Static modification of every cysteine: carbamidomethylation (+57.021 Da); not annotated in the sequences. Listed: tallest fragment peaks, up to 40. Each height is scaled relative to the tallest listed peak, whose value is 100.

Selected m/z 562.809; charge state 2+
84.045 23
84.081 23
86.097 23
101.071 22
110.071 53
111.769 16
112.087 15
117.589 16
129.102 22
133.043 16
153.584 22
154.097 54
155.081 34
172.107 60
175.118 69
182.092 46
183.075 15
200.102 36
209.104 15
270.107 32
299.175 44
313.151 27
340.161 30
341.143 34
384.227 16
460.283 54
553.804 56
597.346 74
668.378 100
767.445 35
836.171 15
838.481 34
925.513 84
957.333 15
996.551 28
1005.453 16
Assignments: 175.118 [y1 +R]; 460.283 [y4 +ATL]; 597.346 [y5 +H]; 299.175 [y5 2+]; 668.378 [y6 +A]; 767.445 [y7 +V]; 384.227 [y7 2+]; 838.481 [y8 +A]; 925.513 [y9 +S]; 996.551 [y10 +A]; 200.102 [b2 +QA]; 182.092 [b2-H2O]; 183.075 [b2-NH3]; 270.107 [b3-NH3]; 340.161 [b4-H2O]; 341.143 [b4-NH3]; 101.071 [a1]; 172.107 [a2]; 553.804 [precursor-H2O 2+]; 209.104 [int AH]; 84.045 [Imm-Q-NH3]; 86.097 [Imm-L/I]; 110.071 [Imm-H]; 112.087 [Imm-R-NH3]
Rank 1: QASAVAHATLR
ID confidence: high, 99%
PTMs: none | Share of listed intensity explained: 78% | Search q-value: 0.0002 | From protein: Tryptophan--tRNA ligase (trpS, A0A0K2GHJ2) | Location: 312-322 | Organism: Nitrospira moscoviensis | Measured neutral mass: 1123.603 Da | Order not shown by the fragments: A8-L10

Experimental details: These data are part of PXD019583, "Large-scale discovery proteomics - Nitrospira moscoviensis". Organism: Nitrospira moscoviensis. Experimental condition: run type: fraction series; strain: M-1; genome: NZ_CP011801.1; material: cells; medium: NOB mineral salts medium with nitrite; setting: membrane bioreactor, steady state; extract: soluble protein fraction, high pH reversed-phase fractionated; fraction: high pH fraction 3. The peptides come from proteins digested with trypsin. MS/MS acquired on Q Exactive.